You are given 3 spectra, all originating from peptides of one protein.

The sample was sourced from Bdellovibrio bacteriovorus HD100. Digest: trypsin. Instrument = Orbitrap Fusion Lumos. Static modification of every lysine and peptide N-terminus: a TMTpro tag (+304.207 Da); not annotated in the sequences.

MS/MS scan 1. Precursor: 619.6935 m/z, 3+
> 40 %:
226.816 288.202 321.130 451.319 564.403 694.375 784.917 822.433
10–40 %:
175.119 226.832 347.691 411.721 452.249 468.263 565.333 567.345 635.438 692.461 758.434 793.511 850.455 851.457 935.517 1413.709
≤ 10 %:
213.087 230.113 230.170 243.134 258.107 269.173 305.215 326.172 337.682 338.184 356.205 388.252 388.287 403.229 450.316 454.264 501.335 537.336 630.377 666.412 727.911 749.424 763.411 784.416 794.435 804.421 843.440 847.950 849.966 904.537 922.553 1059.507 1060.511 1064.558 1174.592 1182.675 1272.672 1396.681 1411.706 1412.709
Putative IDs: {"M(ox)IEQIETGAIK": "99%"}
Annotated peaks:
| m/z | ion |
|---|---|
| 451.319 | y1 |
| 564.403 | y2 |
| 635.438 | y3 |
| 692.461 | y4 |
| 793.511 | y5 |
| 922.553 | y6 |
| 452.249 | b1 |
| 565.333 | b2 |
| 694.375 | b3 |
| 822.433 | b4 |
| 935.517 | b5 |
| 1064.558 | b6 |
| 388.252 | y5-H2O++ |
| 904.537 | y6-H2O |
| 501.335 | b2-CH4SO |
| 630.377 | b3-CH4SO |
| 758.434 | b4-CH4SO |
| 804.421 | b4-H2O |
| 537.336 | a2 |
| 794.435 | a4 |
| 230.113 | internal TGA |
| 305.215 | cleaved tag |

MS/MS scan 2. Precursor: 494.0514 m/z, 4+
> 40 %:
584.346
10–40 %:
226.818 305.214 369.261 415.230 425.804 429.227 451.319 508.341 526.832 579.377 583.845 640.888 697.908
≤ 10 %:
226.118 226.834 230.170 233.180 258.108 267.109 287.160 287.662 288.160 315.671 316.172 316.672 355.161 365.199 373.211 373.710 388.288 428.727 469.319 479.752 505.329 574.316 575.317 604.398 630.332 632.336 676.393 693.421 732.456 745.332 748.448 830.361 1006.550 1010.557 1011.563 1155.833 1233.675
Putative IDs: {"KLSDDLNAGK": "99%"}
Annotated peaks:
| m/z | ion |
|---|---|
| 451.319 | y1 |
| 508.341 | y2 |
| 579.377 | y3 |
| 693.421 | y4 |
| 369.261 | b1++ |
| 425.804 | b2++ |
| 469.319 | b3++ |
| 526.832 | b4++ |
| 584.346 | b5++ |
| 640.888 | b6++ |
| 697.908 | b7++ |
| 676.393 | y4-NH3 |
| 305.214 | cleaved tag |

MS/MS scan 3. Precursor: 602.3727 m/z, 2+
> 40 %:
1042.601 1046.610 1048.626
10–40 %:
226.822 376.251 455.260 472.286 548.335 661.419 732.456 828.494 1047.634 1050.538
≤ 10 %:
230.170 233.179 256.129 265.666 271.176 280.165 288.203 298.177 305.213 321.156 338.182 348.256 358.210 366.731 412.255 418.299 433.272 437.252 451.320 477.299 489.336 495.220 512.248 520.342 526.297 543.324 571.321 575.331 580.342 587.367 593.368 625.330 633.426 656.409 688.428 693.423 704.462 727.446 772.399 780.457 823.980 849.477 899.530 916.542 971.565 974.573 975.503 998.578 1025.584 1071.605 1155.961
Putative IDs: {"ATAIAPSLR": "99%"}
Annotated peaks:
| m/z | ion |
|---|---|
| 288.203 | y2 |
| 472.286 | y4 |
| 543.324 | y5 |
| 656.409 | y6 |
| 727.446 | y7 |
| 828.494 | y8 |
| 376.251 | b1 |
| 477.299 | b2 |
| 548.335 | b3 |
| 661.419 | b4 |
| 732.456 | b5 |
| 916.542 | b7 |
| 271.176 | y2-NH3 |
| 358.210 | y3-NH3 |
| 455.260 | y4-NH3 |
| 526.297 | y5-NH3 |
| 348.256 | a1 |
| 520.342 | a3 |
| 633.426 | a4 |
| 704.462 | a5 |
| 593.368 | precursor-H2O++ |
| 256.129 | internal APS |
| 280.165 | internal PSL-H2O |
| 298.177 | internal PSL |
| 305.213 | cleaved tag |
Probable second peptide in the scan: QFISSYR, 2+, precursor 602.84. Ions: y2 338.182, y4 512.248, b2 580.342, y5 625.330, b3 693.423, y6 772.399, b4 780.457

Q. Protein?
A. Fumarylacetoacetate hydrolase family protein (Bd0294, Q6MR07).

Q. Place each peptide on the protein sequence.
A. ATAIAPSLR (29-37), KLSDDLNAGK (52-61), MIEQIETGAIK (283-293).

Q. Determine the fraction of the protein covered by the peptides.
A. Of the 326 residues in the protein, the peptides cover 30, or 9%.